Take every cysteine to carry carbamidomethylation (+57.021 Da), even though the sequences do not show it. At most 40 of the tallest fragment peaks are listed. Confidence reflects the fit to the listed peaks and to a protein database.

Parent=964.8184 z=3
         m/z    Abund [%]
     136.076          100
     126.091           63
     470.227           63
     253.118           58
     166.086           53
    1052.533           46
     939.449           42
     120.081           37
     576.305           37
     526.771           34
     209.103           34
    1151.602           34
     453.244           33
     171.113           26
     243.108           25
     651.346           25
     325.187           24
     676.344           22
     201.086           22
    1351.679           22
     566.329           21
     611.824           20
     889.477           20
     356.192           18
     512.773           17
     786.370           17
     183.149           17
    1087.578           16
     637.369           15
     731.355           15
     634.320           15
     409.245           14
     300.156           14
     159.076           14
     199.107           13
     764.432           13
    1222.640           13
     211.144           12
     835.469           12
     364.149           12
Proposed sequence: AHPAMFNK[Acetyl]IVAEYYGAPTPINQLASF 90%
Mods: acetylation on K8
Chemical formula: C135H198N32O37S
Monoisotopic mass: 2891.4316 Da
Precursor mass error: +0.6 ppm
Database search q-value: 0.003
Protein match: Ribosome-recycling factor (frr, O86770)
Protein's organism: Streptomyces coelicolor
Peak identities: [(120.08, "immonium F"), (126.09, "immonium K(ac)-NH3"), (136.08, "immonium Y"), (159.08, "internal AS"), (166.09, "y1"), (171.11, "internal VA"), (183.15, "internal PI-CO"), (199.11, "internal PT"), (201.09, "internal AE"), (209.10, "b2"), (211.14, "internal PI"), (243.11, "internal NQ"), (253.12, "y2"), (300.16, "internal VAE"), (325.19, "internal PIN"), (356.19, "internal INQ"), (364.15, "internal AEY"), (409.25, "internal PTPI"), (453.24, "internal PINQ"), (470.23, "b8++"), (526.77, "b9++"), (566.33, "internal PINQL"), (576.31, "b10++"), (611.82, "b11++"), (637.37, "internal PINQLA"), (651.35, "internal PTPINQ"), (676.34, "b12++"), (731.36, "internal PAMFNK[Acetyl]"), (889.48, "y8"), (939.45, "b8"), (1052.53, "b9"), (1087.58, "y10"), (1151.60, "b10"), (1222.64, "b11"), (1351.68, "b12")]

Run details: This one is from Streptomyces coelicolor. Experimental condition: strain: M145; material: mycelium cells; medium: TSB with 50 mM glucose; time: log phase, 2 days. Digested with trypsin. Data were collected with HCD fragmentation on Q Exactive HF-X.